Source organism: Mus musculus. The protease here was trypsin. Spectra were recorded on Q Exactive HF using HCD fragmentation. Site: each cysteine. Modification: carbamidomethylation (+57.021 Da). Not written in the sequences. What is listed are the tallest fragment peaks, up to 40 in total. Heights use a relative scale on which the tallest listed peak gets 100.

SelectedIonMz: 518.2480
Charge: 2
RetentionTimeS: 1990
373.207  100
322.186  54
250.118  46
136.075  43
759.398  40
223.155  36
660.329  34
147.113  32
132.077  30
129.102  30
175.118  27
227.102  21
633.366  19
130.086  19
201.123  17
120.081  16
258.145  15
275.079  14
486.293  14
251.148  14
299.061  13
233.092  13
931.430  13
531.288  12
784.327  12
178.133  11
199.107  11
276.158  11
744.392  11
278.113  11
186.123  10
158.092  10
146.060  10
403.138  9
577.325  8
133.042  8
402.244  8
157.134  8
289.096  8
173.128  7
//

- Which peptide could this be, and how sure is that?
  {"NCQFLPEK": "high"}

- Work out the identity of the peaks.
  147.113 y1, 276.158 y2, 373.207 y3, 486.293 y4, 633.366 y5, 275.079 b2, 403.138 b3, 129.102 y1-H2O, 130.086 y1-NH3, 258.145 y2-H2O, 744.392 y6-NH3, 120.081 immonium F, 133.042 immonium C(cam)